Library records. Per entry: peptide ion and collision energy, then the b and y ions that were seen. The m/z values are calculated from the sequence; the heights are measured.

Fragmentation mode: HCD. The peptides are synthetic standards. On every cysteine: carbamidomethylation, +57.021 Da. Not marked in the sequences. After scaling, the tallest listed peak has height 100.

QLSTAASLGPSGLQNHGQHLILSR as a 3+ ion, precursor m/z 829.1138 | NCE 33
- (175.1190 16%) y1
- (242.1499 25%) b2
- (262.1510 13%) y2
- (329.1819 9%) b3
- (375.2350 25%) y3
- (488.3191 15%) y4
- (501.2667 4%) b5
- (530.8041 4%) y9 2+
- (587.8256 3%) y10 2+
- (601.4032 10%) y5
- (708.3969 5%) y12 2+
- (736.9077 7%) y13 2+
- (738.4621 12%) y6
- (780.4237 8%) y14 2+
- (828.9501 46%) y15 2+
- (829.4414 100%) b9
- (857.4608 64%) y16 2+
- (866.5207 5%) y7
- (874.4398 2%) b18 2+
- (914.0028 24%) y17 2+
- (923.5421 24%) y8
- (957.5189 25%) y18 2+
- (993.0374 20%) y19 2+
- (1028.5559 15%) y20 2+
- (1060.6011 13%) y9
- (1079.0798 7%) y21 2+
- (1122.5958 17%) y22 2+
- (1174.6439 13%) y10
- (1302.7025 6%) y11
- (1656.8928 4%) y15
- (1713.9143 5%) y16

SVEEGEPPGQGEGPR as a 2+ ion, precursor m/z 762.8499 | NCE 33
- (175.1190 1%) y1
- (187.1077 14%) b2
- (272.1717 1%) y2
- (316.1503 8%) b3
- (329.1932 8%) y3
- (399.1987 6%) y8 2+
- (445.1929 2%) b4
- (447.7250 63%) y9 2+
- (458.2358 1%) y4
- (502.2144 3%) b5
- (515.2573 4%) y5
- (605.2784 1%) y12 2+
- (631.2570 3%) b6
- (643.3158 1%) y6
- (700.3373 5%) y7
- (728.3098 1%) b7
- (797.3900 13%) y8
- (825.3625 1%) b8
- (882.3840 1%) b9
- (894.4428 100%) y9
- (1010.4425 1%) b10
- (1023.4854 4%) y10
- (1080.5068 12%) y11
- (1209.5494 5%) y12
- (1338.5920 3%) y13

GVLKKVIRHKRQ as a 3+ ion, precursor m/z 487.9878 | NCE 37
- (147.0764 9%) y1
- (157.0972 18%) b2
- (468.7961 21%) y7 2+
- (532.8436 82%) y8 2+
- (568.3314 11%) y4
- (580.3929 9%) b10 2+
- (596.8911 100%) y9 2+
- (653.4331 96%) y10 2+

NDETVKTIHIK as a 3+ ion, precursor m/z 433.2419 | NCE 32
- (147.1128 85%) y1
- (199.1315 17%) y3 2+
- (230.0771 16%) b2
- (255.6736 6%) y4 2+
- (260.1969 60%) y2
- (306.1974 22%) y5 2+
- (359.1198 4%) b3
- (370.2449 44%) y6 2+
- (397.2558 81%) y3
- (419.7791 19%) y7 2+
- (470.3029 52%) y8 2+
- (510.3398 30%) y4
- (534.8242 25%) y9 2+
- (592.3377 33%) y10 2+
- (611.3875 100%) y5
- (739.4825 58%) y6
- (838.5509 12%) y7

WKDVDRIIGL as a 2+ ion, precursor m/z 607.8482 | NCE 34
- (132.1019 7%) y1
- (189.1234 7%) y2
- (302.2074 3%) y3
- (315.1815 6%) b2
- (400.7061 5%) b6 2+
- (430.2085 5%) b3
- (457.2481 3%) b7 2+
- (513.7902 3%) b8 2+
- (514.8086 17%) y9 2+
- (529.2769 2%) b4
- (542.3009 2%) b9 2+
- (571.3926 9%) y5
- (686.4196 10%) y6
- (785.4880 22%) y7
- (800.4050 2%) b6
- (900.5149 100%) y8
- (913.4890 3%) b7
- (1026.5731 2%) b8
- (1028.6099 18%) y9
- (1083.5946 2%) b9

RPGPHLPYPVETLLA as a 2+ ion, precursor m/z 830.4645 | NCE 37
- (203.1390 6%) y2
- (254.1611 7%) b2
- (311.1826 1%) b3
- (378.2192 10%) b7 2+
- (459.7509 68%) b8 2+
- (508.2773 25%) b9 2+
- (545.2943 12%) b5
- (557.8115 31%) b10 2+
- (622.3328 23%) b11 2+
- (658.3784 49%) b6
- (672.8566 8%) b12 2+
- (755.4311 4%) b7
- (918.4944 100%) b8
- (1114.6156 9%) b10
- (1243.6582 8%) b11
- (1344.7059 5%) b12
- (1457.7899 3%) b13

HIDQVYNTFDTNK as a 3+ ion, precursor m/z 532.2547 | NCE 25
- (147.1128 2%) y1
- (247.6215 3%) b4 2+
- (251.1503 6%) b2
- (261.1557 3%) y2
- (297.1557 6%) b5 2+
- (312.6530 2%) y5 2+
- (362.2034 8%) y3
- (363.1768 3%) y6 2+
- (366.1772 3%) b3
- (378.6874 4%) b6 2+
- (420.1983 2%) y7 2+
- (435.7089 1%) b7 2+
- (477.2303 19%) y4
- (486.2327 13%) b8 2+
- (494.2358 55%) b4
- (501.7300 3%) y8 2+
- (551.2642 1%) y9 2+
- (593.3042 100%) b5
- (624.2988 28%) y5
- (725.3464 24%) y6
- (756.3675 19%) b6
- (839.3893 42%) y7
- (870.4105 9%) b7
- (971.4581 2%) b8
- (1002.4527 11%) y8
- (1101.5211 1%) y9

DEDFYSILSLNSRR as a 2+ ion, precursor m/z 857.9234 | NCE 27
- (175.1190 9%) y1
- (245.0768 3%) b2
- (360.1038 9%) b3
- (418.2521 1%) y3
- (423.2512 1%) y7 2+
- (479.7932 1%) y8 2+
- (507.1722 6%) b4
- (523.3093 3%) y9 2+
- (532.2950 1%) y4
- (604.8409 3%) y10 2+
- (645.3791 1%) y5
- (670.2355 4%) b5
- (678.3751 100%) y11 2+
- (732.4111 3%) y6
- (735.8886 26%) y12 2+
- (757.2675 3%) b6
- (800.4099 96%) y13 2+
- (845.4952 4%) y7
- (870.3516 1%) b7
- (958.5792 1%) y8
- (983.4357 1%) b8
- (1045.6113 3%) y9
- (1070.4677 1%) b9
- (1208.6746 1%) y10
- (1540.7278 4%) b13